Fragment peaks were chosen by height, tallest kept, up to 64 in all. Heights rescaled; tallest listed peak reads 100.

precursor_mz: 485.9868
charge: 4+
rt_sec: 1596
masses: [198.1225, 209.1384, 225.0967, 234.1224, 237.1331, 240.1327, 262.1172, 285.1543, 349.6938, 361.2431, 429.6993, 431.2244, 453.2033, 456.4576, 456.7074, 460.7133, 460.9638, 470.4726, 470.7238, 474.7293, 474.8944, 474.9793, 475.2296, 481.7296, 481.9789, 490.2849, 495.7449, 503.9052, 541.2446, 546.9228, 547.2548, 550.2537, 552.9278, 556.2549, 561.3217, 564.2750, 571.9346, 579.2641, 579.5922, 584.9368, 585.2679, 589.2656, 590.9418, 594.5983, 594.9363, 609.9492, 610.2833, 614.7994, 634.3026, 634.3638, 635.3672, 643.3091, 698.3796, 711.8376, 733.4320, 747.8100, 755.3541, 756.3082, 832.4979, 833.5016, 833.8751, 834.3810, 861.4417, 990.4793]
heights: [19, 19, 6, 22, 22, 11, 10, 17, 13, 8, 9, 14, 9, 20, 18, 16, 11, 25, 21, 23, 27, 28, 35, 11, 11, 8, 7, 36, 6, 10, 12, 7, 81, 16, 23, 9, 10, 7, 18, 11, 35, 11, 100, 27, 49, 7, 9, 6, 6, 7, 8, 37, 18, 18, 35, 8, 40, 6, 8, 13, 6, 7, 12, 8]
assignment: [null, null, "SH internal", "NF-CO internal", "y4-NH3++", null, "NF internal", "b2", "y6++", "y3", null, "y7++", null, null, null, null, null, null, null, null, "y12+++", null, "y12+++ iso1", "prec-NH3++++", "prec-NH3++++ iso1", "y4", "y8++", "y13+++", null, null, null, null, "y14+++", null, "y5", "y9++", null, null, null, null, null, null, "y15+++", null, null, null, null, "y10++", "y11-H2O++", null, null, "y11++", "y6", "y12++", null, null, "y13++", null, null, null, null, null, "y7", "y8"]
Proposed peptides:
1. (cam)-LNFSHGTHEYHAETIK (60%)
2. something else (40%)
Observed mass: 1939.918 Da

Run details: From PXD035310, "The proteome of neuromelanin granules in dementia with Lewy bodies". The sample comes from Homo sapiens. The sample was digested using trypsin. Instrument and fragmentation method: Orbitrap Fusion Lumos, HCD.